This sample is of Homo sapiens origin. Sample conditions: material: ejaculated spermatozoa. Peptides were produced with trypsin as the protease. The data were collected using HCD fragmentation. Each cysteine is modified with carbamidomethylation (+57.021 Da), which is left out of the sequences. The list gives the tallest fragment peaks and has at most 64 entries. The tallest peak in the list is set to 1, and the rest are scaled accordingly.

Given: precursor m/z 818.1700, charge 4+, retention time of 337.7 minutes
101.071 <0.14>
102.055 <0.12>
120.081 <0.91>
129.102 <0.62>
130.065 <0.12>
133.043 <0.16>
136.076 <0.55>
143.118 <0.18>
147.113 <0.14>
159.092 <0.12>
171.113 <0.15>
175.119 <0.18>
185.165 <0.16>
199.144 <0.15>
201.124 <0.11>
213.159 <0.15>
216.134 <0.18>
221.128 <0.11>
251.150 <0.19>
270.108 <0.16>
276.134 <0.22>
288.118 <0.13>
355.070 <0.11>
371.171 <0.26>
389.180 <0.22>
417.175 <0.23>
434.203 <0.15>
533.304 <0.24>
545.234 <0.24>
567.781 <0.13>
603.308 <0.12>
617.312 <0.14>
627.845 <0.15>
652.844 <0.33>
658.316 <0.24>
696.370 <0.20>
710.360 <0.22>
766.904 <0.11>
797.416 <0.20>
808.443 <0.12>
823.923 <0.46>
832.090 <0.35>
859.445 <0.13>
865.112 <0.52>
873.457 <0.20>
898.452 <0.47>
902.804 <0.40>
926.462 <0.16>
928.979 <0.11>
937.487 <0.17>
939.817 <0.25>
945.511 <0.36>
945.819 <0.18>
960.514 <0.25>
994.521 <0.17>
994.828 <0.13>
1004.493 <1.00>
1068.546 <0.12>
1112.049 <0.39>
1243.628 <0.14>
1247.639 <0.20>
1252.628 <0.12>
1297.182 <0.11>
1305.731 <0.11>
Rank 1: EGTFQIVGTLSKPDSPRPDFAVETYSAISR selected as M+1
Estimated confidence: 90%
Alternatives: none
PTMs: none
Bonds covered: 15 of 29
Source protein: Adenylate kinase 7 (AK7, Q96M32)
Taxon: Homo sapiens
Neutral mass: 3268.651 Da (M+1 peak)
Order not shown by the fragments: E1-T3, G8-L10, P13-D14, S15-D19, F20-V22, S26-S29
Annotated peaks:
175.119 y1
533.304 y5
696.370 y6
797.416 y7
926.462 y8
1243.628 y11
898.452 y16++
1004.493 y18++
1068.546 y19++
1112.049 y20++
1247.639 y23++
832.090 y23+++
1297.182 y24++
865.112 y24+++
902.804 y25+++
945.511 y26+++
994.521 y27+++
288.118 b3
270.108 b3-H2O
417.175 b4-H2O
545.234 b5-H2O
658.316 b6-H2O
102.055 a1
143.118 int AV-CO
171.113 int AV
185.165 int IV-CO
201.124 int LS
213.159 int IV
216.134 int SK
276.134 int FQ
434.203 int GTFQ
101.071 immonium Q
120.081 immonium F
136.076 immonium Y